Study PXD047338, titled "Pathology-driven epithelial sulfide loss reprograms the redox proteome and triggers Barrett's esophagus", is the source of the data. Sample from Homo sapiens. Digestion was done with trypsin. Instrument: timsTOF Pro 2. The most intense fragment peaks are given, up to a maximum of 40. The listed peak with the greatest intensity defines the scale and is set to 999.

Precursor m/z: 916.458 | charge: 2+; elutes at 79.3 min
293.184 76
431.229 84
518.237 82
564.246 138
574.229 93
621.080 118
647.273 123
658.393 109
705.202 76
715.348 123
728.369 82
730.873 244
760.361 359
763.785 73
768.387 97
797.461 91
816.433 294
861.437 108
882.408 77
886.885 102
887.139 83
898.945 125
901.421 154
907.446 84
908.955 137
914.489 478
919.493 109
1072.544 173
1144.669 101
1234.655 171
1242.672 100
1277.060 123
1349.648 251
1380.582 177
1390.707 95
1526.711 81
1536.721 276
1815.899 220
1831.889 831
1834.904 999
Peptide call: ELEAM(ox)GLGTPSEAIEIR, 90%
Modified residues: oxidation on M5
Share of listed intensity explained: 22%
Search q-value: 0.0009
Species: Homo sapiens
Order not fixed by the main ion series: E1-E3, A4-M5, G8-T9, P10-R17
Fragment annotation:
914.489 y8
1072.544 y10
1242.672 y12
730.873 y14++
647.273 b6
760.361 b7
1526.711 b15-H2O
907.446 prec-H2O++